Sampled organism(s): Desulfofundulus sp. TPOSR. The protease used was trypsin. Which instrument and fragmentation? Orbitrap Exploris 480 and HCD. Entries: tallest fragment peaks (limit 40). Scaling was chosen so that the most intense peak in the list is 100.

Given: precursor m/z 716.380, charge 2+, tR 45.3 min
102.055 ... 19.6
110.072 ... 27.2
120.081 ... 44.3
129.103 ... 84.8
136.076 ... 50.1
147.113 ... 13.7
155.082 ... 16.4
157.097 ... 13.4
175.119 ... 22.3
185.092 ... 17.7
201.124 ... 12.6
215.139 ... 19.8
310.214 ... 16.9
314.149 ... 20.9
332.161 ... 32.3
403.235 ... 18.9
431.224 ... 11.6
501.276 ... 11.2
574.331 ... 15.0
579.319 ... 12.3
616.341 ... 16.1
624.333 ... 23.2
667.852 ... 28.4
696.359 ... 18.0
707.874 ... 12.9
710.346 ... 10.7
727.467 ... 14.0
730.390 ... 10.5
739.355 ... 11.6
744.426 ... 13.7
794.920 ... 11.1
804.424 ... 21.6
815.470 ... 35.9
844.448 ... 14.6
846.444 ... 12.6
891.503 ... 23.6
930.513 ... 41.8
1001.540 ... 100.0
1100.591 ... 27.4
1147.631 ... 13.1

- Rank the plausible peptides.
  PSFVADAKQEALR (confidence 90%)

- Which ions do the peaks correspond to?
  1001.540 = y9+, 120.081 = immonium F, 930.513 = y8+, 815.470 = y7+, 332.161 = b3+, 667.852 = y12++, 1100.591 = y10+, 624.333 = y11++, 175.119 = y1+, 314.149 = b3-H2O+, 102.055 = immonium E, 403.235 = a4+, 185.092 = b2+, 616.341 = y5+, 744.426 = y6+, 157.097 = a2+, 707.874 = prec-NH3++, 431.224 = b4+, 501.276 = y9++